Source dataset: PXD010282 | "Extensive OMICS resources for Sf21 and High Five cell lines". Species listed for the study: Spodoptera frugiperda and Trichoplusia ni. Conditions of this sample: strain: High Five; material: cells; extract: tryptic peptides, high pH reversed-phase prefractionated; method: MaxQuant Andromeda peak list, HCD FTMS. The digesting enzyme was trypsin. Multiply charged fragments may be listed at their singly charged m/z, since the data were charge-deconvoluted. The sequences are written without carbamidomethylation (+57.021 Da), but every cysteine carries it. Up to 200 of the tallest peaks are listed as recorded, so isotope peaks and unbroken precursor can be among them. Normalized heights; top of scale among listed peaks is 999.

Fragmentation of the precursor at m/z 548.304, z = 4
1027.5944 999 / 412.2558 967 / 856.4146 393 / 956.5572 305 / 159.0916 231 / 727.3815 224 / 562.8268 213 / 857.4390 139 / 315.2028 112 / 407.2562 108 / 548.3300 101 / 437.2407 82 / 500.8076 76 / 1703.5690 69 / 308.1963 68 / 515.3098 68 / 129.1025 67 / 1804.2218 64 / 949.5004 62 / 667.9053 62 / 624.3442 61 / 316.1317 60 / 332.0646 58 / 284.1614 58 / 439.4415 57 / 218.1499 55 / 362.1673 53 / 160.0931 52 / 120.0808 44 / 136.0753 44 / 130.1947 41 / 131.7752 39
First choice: KFKPDLNLAPPIEWEPPAK - about even, 45% / KFKPDLNLAPPLEWEPPAK - about even, 45%
Mass alone cannot separate the I and L versions.
Observed mass: 2189.187 Da
Annotated peaks under the best match: 218.1499 is y2; 315.2028 is y3; 412.2558 is y4; 727.3815 is y6; 856.4146 is y7; 956.5572 is b8; 1027.5944 is b9; 562.8268 is b10 2+; 129.1025 is y1-H2O; 949.5004 is y17-NH3 2+; 308.1963 is PPI internal; 316.1317 is EW internal; 437.2407 is PPIE internal; 120.0808 is imm. F; 159.0916 is imm. W; 160.0931 is imm. W iso1